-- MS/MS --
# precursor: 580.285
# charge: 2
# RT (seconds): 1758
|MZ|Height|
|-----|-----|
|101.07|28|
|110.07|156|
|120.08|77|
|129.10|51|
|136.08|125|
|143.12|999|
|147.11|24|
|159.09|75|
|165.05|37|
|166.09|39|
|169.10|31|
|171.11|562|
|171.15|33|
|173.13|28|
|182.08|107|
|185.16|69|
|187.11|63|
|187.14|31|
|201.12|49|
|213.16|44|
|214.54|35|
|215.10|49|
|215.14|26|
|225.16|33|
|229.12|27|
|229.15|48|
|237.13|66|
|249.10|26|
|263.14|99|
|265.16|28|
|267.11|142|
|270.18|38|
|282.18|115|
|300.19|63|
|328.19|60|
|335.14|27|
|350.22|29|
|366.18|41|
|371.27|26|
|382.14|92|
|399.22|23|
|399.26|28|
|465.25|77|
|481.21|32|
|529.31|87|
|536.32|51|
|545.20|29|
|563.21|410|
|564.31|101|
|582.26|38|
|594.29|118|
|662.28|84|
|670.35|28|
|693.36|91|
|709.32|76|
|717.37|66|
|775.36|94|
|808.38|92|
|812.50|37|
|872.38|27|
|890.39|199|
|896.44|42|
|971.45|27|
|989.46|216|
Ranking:
* AVVDLVHEDY | 0.99
Modified residues: none; Monoisotopic mass: 1158.5557 Da; Matched intensity: 68%; Backbone bonds with an ion: 6 of 9; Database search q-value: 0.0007; Cleavage: one end was not made by the enzyme; Stretches of unproven order: A1-V2, H7-D9
Labelled peaks:
imm. H: 110.07
imm. Y: 136.08
a2: 143.12
b2: 171.11
y1: 182.08
int(LV-CO): 185.16
int(VD-CO): 187.11
int(DL-CO): 201.12
int(LV): 213.16
int(VD): 215.10
int(DL): 229.12
int(VH): 237.13
int(HE-H2O): 249.10
int(HE): 267.11
b3: 270.18
int(VDL): 328.19
int(LVH): 350.22
int(VHE): 366.18
int(HED): 382.14
int(DLVH): 465.25
int(VHED): 481.21
y4-H2O: 545.20
y4: 563.21
y5: 662.28
y6: 775.36
y7-H2O: 872.38
y7: 890.39
y8-H2O: 971.45
y8: 989.46

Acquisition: The biological material was derived from Legionella pneumophila. enzyme=trypsin. MS2 spectra: HCD, acquired on Q Exactive.